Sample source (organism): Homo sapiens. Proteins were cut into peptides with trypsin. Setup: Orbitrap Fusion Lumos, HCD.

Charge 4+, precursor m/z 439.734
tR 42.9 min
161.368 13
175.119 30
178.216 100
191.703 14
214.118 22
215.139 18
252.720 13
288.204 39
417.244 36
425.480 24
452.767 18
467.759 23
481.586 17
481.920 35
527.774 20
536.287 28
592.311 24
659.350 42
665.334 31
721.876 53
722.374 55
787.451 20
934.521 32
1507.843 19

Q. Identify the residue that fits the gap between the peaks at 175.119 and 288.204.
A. The distance between the peaks is 113.085, which fits the residue mass of leucine or isoleucine (L/I), 113.084.

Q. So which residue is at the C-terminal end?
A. The residue is arginine (R).

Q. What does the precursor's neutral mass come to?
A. Mass (neutral) 1754.907 Da, computed as (m/z − 1.00728) × 4.

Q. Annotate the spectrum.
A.
m/z 175.12: y1
m/z 288.20: y2
m/z 417.24: y3
m/z 659.35: y5
m/z 787.45: y6
m/z 934.52: y7
m/z 467.76: y7^2
m/z 536.29: y8^2
m/z 665.33: y10^2
m/z 721.88: y11^2
m/z 481.59: y11^3
m/z 527.77: y8-NH3^2
m/z 722.37: y11^2 M+1

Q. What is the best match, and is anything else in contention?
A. AK(+114.04)LEEHFKNQELR [almost certain]

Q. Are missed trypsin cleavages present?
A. 1, namely after K8.

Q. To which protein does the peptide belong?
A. Importin-5 (IPO5, O00410), residues 799 to 811.

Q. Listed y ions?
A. y1, y2, y3, y5, y6, y7, y8, y10 and y11.